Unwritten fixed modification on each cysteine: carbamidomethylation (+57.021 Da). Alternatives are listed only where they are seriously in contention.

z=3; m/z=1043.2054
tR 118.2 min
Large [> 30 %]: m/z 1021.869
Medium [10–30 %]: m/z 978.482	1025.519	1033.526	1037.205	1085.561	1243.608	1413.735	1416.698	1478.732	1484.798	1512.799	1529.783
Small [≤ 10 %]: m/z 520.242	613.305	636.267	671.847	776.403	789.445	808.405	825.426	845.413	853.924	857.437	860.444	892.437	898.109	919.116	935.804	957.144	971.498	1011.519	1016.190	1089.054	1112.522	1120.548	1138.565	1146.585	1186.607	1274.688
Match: ERELVTEGESIVAVHGM[Oxidation]KEEVAGSSNLLK
P(correct): 90%
Alternative assignments: -
Modified residues: oxidation on M17 | Formula: C132H223N37O48S | Calculated mass: 3126.5867 Da | Mass error: +2.5 ppm | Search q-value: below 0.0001 | Protein match: Pyruvate kinase (BN1205_077720, A0A0F7UWM4) | Position in protein: 498-526 | Precursor neutral mass: 3126.594 Da
Matched peaks: 1021.869 = p-CH4SO+++ | 1512.799 = b14+ | 1413.735 = b13+ | 1037.205 = p-H2O+++ | 1243.608 = b11+ | 1484.798 = a14+ | 1478.732 = y14+ | 1274.688 = y12+ | 808.405 = y15++ | 1146.585 = y11+ | 853.924 = b16++ | 825.426 = b15++ | 1112.522 = b10-H2O+ | 789.445 = y8+ | 1120.548 = b20++ | 776.403 = y15-CH4SO++ | 845.413 = b16-NH3++ | 671.847 = b12++ | 857.437 = b7+ | 613.305 = b11-H2O++

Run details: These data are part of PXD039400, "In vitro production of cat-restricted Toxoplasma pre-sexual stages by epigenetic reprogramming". Species in the dataset: Homo sapiens and Toxoplasma gondii RH. Recorded for this sample: strain: RH AP2XII-1 mAID / AP2XI-2 mAID; material: infected human foreskin fibroblast cells; genotype: AP2XII-1 and AP2XI-2 conditional double knockdown (auxin-inducible degron); treatment: indole-3-acetic acid (AP2 depletion); time: 48 h; medium: DMEM with 10% fetal bovine serum. Protease used: trypsin. Tandem mass spectra were obtained on Q Exactive HF.